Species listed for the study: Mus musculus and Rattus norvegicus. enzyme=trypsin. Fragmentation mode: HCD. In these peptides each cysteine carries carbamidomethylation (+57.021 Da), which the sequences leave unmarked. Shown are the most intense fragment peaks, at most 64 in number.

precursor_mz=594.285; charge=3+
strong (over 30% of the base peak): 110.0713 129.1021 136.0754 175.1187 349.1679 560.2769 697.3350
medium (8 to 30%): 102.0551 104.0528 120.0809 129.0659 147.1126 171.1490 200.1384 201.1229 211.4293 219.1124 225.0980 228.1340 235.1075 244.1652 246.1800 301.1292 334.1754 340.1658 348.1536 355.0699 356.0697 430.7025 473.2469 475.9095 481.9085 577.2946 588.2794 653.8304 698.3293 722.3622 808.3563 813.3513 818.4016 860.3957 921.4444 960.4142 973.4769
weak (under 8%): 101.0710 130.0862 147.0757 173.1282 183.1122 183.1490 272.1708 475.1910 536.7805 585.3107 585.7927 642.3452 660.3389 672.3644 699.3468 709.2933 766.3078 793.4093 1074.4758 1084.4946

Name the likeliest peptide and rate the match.
SSYHSFVLYHSNSPR (almost certain)

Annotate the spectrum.
immonium H at 110.0713, immonium F at 120.0809, immonium Y at 136.0754, a2 at 147.0757, y1 at 175.1187, internal-HS at 225.0980, internal-SF at 235.1075, y2 at 272.1708, internal-YH at 301.1292, internal-SFV at 334.1754, y6-H2O++ at 340.1658, y6++ at 349.1679, y7++ at 430.7025, y4 at 473.2469, b4 at 475.1910, y12+++ at 481.9085, y9++ at 536.7805, y5 at 560.2769, precursor-H2O+++ at 588.2794, y11++ at 653.8304, y6 at 697.3350, y6 iso1 at 698.3293, b6 at 709.2933, y12++ at 722.3622, b7 at 808.3563, y7 at 860.3957, b8 at 921.4444, y8 at 973.4769, b9 at 1084.4946